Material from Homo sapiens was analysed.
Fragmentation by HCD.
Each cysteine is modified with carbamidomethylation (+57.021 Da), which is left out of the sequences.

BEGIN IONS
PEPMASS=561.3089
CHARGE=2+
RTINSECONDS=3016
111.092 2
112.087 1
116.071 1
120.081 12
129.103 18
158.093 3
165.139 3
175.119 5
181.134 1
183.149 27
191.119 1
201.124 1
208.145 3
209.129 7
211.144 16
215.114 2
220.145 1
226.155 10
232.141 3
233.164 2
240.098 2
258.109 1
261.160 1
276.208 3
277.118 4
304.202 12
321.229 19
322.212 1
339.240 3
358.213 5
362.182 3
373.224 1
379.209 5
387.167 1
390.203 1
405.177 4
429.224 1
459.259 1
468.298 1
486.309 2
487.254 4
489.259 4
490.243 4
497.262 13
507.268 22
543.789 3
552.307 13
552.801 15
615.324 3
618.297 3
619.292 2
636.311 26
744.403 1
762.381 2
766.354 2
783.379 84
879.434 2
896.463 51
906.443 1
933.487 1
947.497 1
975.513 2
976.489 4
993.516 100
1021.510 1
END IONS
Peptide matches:
  KPIFEQFGR (50%)
  KPLFEQFGR (50%)
The I/L forms fit the peaks equally well.
Fragment matches under the best match: imm R-NH3 112.087, imm F 120.081, y1-NH3 158.093, y1 175.119, internal PI-CO 183.149, b2-H2O 208.145, b2-NH3 209.129, internal PI 211.144, y2-NH3 215.114, b2 226.155, y2 232.141, internal IF-CO 233.164, internal EQ-H2O 240.098, internal EQ 258.109, internal IF 261.160, internal FE 277.118, b3-H2O 321.229, b3-NH3 322.212, b3 339.240, internal PIF 358.213, y3-NH3 362.182, y3 379.209, internal FEQ-H2O 387.167, internal IFE 390.203, internal FEQ 405.177, b4-H2O 468.298, b4 486.309, internal PIFE 487.254, y4-H2O 489.259, y4-NH3 490.243, y8++ 497.262, y4 507.268, precursor-H2O++ 552.307, precursor-NH3++ 552.801, y5-H2O 618.297, y5 636.311, internal PIFEQF 762.381, y6-NH3 766.354, y6 783.379, y7-NH3 879.434, y7 896.463, b8 947.497, y8-H2O 975.513, y8-NH3 976.489, y8 993.516